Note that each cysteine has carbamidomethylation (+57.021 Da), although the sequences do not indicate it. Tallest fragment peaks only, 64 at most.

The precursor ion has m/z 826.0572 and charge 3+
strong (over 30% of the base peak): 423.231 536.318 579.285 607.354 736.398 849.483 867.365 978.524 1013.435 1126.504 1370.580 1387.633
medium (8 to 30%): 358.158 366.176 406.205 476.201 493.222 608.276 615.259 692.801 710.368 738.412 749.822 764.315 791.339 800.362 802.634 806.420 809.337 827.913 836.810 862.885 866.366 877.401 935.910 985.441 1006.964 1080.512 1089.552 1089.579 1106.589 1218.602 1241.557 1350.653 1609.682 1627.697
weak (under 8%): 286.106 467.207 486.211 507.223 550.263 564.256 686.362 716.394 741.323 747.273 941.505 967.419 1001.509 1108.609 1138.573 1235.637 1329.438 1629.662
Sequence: LHDVNN[+0.9840]DGFLDEQELEALFTR (confidence 75%); LHDVN[+0.9840]NDGFLDEQELEALFTR (confidence 20%)
The fragments leave the site open.
Protein match: Nucleobindin-2 (Nucb2, P81117)
Protein positions: 252-272
Interpreted peaks for the leading candidate: {"internal LDE": 358.16, "b3": 366.18, "y3-NH3": 406.21, "y3": 423.23, "b9++": 507.22, "y4": 536.32, "b5": 579.29, "y5": 607.35, "y6": 736.40, "b13-NH3++": 741.32, "b13++": 749.82, "b7-H2O": 791.34, "b7": 809.34, "y7": 849.48, "b8": 866.37, "y8": 978.52, "a9": 985.44, "b9": 1013.44, "y9-NH3": 1089.55, "y9": 1106.59, "b10": 1126.50, "y10-NH3": 1218.60, "y10": 1235.64, "b11": 1241.56, "y11": 1350.65, "b12": 1370.58, "b14-H2O": 1609.68, "b14": 1627.70}

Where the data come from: Species of origin: Mus musculus. Sample conditions: material: sperm from caudal epididymis; time: 8 weeks old; multiplexed genotypes: Tmem232 knockout and wild type. Protein digestion was performed with trypsin. MS used: timsTOF Pro. Where isotope peaks gave a fragment's charge, it was converted to its singly charged m/z.